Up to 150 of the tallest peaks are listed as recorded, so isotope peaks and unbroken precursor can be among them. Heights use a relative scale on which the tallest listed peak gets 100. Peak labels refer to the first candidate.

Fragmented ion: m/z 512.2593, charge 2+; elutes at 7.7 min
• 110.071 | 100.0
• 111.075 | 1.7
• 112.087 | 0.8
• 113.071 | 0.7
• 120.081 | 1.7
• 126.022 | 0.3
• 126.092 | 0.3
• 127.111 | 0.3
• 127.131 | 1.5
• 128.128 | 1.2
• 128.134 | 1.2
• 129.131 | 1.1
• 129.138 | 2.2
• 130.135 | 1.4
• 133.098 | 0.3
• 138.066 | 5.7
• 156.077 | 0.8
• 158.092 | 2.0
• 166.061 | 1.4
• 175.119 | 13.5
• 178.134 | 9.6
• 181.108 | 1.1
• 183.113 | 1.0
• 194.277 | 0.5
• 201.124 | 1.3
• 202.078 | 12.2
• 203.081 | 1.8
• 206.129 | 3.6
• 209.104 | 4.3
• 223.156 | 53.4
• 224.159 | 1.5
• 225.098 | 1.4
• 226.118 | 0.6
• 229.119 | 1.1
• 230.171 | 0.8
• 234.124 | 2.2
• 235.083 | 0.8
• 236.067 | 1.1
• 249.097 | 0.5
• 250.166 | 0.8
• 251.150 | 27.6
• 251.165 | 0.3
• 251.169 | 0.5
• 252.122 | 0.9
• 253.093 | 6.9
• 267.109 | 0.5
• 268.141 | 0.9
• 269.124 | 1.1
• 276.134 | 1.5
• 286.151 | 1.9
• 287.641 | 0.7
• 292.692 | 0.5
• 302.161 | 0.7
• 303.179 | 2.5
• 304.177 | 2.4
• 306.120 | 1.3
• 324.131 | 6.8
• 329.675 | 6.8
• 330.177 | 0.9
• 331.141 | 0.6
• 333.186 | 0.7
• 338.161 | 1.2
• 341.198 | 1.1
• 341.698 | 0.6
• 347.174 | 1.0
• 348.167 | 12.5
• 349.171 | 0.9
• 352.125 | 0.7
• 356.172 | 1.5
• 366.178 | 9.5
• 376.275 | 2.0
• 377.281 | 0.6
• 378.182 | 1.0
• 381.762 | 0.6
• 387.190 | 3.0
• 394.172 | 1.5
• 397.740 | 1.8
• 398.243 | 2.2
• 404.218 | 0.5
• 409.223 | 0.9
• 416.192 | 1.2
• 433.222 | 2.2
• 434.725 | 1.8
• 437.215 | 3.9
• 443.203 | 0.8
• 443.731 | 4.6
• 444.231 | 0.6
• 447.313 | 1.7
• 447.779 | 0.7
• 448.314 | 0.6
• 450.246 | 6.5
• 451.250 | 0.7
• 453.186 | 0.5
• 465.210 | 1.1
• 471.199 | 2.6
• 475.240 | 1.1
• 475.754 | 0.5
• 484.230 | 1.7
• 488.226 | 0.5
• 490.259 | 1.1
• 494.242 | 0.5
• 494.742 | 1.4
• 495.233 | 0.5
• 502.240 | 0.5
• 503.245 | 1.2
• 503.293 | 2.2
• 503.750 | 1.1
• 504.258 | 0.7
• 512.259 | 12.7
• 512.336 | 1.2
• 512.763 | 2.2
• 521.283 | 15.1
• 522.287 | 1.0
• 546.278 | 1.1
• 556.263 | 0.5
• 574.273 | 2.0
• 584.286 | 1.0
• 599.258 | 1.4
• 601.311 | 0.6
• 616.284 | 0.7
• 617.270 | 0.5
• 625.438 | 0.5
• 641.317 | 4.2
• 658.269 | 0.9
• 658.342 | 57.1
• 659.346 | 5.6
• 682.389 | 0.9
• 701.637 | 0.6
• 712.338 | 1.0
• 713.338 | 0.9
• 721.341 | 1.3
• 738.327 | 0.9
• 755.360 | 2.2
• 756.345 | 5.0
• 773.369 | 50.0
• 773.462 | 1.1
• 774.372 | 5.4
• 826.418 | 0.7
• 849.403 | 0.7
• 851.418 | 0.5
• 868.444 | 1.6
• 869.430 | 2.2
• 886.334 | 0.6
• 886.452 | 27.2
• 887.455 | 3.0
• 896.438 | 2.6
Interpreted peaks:
  175.119 y1
  303.179 y2
  450.246 y3
  521.283 y4
  658.342 y5
  329.675 y5^2
  773.369 y6
  387.190 y6^2
  886.452 y7
  443.731 y7^2
  251.150 b2
  366.178 b3
  252.122 b4^2
  574.273 b5
  287.641 b5^2
  721.341 b6
  849.403 b7
  158.092 y1-17
  286.151 y2-17
  433.222 y3-17
  504.258 y4-17
  641.317 y5-17
  755.360 y6-18
  756.345 y6-17
  378.182 y6-18^2
  868.444 y7-18
  869.430 y7-17
  434.725 y7-18^2
  348.167 b3-18
  556.263 b5-18
  223.156 a2
  546.278 a5
  512.259 precursor^2
  181.108 int(HA-28)
  201.124 int(LD-28)
  209.104 int(HA)
  225.098 int(DH-28)
  229.119 int(LD)
  253.093 int(DH)
  276.134 int(FQ)
  324.131 int(DHA)
  347.174 int(AFQ)
  356.172 int(HAF)
  437.215 int(LDHA)
  471.199 int(DHAF)
  484.230 int(HAFQ)
  110.071 immonium H
  112.087 immonium R-17
  120.081 immonium F
  127.131 tag reporter
  128.128 tag reporter
  128.134 tag reporter
  129.131 tag reporter
  129.138 tag reporter
  130.135 tag reporter
  111.075 immonium H isotope
  224.159 a2 isotope
  330.177 y5^2 isotope
  349.171 b3-18 isotope
  444.231 y7^2 isotope
  451.250 y3 isotope
  512.763 precursor^2 isotope
  522.287 y4 isotope
  659.346 y5 isotope
  774.372 y6 isotope
  887.455 y7 isotope
Candidate sequences: {"HLDHAFQR": "almost certain, 99%"}
Formula: C45H66N16O12 | Precursor mass error: -0.6 ppm | Matched intensity: 83% | Bond coverage: 7 of 7 | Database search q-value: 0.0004 | Measured neutral mass: 1022.504 Da | Stretches of unproven order: none

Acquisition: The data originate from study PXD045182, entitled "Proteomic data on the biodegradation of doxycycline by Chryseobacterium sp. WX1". The sample analysed here came from Chryseobacterium sp. P567. Sample details: strain: WX1; material: cells; time: 24 h; medium: doxycycline degradation medium. Digestion was done with trypsin. Data were collected with HCD fragmentation on Orbitrap Exploris 480.